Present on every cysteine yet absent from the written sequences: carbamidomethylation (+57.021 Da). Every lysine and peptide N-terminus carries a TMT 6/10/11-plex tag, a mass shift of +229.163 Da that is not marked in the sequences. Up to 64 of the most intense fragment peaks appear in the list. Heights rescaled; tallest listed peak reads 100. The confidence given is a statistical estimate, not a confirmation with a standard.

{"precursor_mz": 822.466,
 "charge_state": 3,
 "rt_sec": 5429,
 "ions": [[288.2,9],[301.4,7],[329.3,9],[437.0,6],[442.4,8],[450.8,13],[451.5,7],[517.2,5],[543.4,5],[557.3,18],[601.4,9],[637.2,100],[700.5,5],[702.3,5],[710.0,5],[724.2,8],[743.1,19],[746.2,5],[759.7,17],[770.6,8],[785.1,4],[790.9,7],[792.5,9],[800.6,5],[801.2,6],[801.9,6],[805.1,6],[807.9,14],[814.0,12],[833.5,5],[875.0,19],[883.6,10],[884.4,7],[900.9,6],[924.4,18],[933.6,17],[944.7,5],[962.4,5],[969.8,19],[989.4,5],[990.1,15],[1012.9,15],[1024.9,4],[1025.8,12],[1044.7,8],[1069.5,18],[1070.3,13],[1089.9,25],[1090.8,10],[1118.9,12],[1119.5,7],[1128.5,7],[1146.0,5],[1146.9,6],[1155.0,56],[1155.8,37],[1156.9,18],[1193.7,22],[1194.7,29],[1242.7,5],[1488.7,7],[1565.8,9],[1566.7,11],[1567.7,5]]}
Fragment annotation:
mz,ion
288.2,y(2)
601.4,y(5)
700.5,y(6)
1193.7,y(11)
1565.8,y(14)
962.4,y(15)(2+)
1012.9,y(16)(2+)
1069.5,y(17)(2+)
329.3,b(1)
442.4,b(2)
543.4,b(3)
450.8,b(4)(2+)
637.2,b(7)(2+)
724.2,b(9)(2+)
759.7,b(10)(2+)
1089.9,b(16)(2+)
1146.0,b(17)(2+)
883.6,b(12)(2+) or b(4)-NH3
924.4,b(13)-H2O(2+) or b(13)-NH3(2+)
1566.7,y(14) isotope
Peptide call: VLTKPCDSSAFTVLAELR
Chance of being right: 99%
Other possibilities: none found
Elemental formula: C104[13C]8H187N25[15N]2O32S
Calculated monoisotopic mass: 2464.3765 Da
Explained intensity: 39%
Backbone bonds with an ion: 11 of 17
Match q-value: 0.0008
From protein: Mucin-5AC (MUC5AC, P98088)
Protein positions: 459-476
Measured neutral mass: 2464.376 Da
Termini: one end was not made by the enzyme
Order not fixed by the main ion series: P5-D7, F11-T12, L14-E16

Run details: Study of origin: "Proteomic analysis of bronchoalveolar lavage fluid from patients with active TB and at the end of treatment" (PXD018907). Biological source: Homo sapiens. Exploratory study of the host proteome in bronchoalveolar lavage fluid supernatant from tuberculosis patients, comparing active pretreatment TB cases with clinically cured patients at the end of standard 6-month therapy (one of whom later relapsed). All ten patient samples were multiplexed in a single TMT 10-plex set and fractionated into 10 fractions before LC-MS. BALF supernatant filtered, concentrated, albumin/IgG depleted, acetone precipitated, FASP trypsin digestion, TMT 10-plex labelling, pooled, C18 StageTip high-pH fractionation (10 fractions); nanoLC C18, Orbitrap Fusion Lumos, positive DDA SPS-MS3. The digest was prepared with trypsin. The instrument was Orbitrap Fusion Lumos, and the fragmentation method was CID. Fragment masses are of low resolution, good to about 0.5 m/z.